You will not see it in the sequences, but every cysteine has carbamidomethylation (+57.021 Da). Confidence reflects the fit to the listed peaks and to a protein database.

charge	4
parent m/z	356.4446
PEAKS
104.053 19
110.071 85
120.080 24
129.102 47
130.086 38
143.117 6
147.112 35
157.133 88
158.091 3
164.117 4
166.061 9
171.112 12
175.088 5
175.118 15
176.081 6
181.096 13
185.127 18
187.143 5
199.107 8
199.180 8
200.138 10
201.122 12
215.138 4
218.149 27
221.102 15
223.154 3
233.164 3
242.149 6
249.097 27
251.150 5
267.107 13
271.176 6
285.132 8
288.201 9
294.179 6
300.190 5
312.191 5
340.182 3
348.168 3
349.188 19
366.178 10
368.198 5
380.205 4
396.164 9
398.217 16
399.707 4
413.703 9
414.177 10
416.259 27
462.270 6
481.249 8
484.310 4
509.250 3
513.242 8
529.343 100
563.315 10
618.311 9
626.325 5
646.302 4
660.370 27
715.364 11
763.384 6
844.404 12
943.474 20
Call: VEHFIHPTIMAK
Match probability: 99%
Elemental formula: C66H103N17O16S; Calculated mass: 1421.7489 Da; Backbone bonds with an ion: 9 of 11; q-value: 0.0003; Order not shown by the fragments: V1-H3
Ion assignments: 147.112 = y1; 218.149 = y2; 349.188 = y3; 462.270 = y4; 563.315 = y5; 660.370 = y6; 366.178 = b3; 513.242 = b4; 626.325 = b5; 763.384 = b6; 481.249 = b8(2+); 129.102 = y1-H2O; 130.086 = y1-NH3; 200.138 = y2-H2O; 348.168 = b3-H2O; 943.474 = b8-H2O; 201.122 = a2; 294.179 = internal PTI-H2O; 312.191 = internal PTI; 396.164 = internal EHF-H2O; 398.217 = internal HFI; 414.177 = internal EHF; 104.053 = M immonium; 110.071 = H immonium; 120.080 = F immonium

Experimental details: The protease used was trypsin. The peptides were measured on Q Exactive. Fragment m/z values are singly charged equivalents where a charge could be assigned, and as recorded otherwise.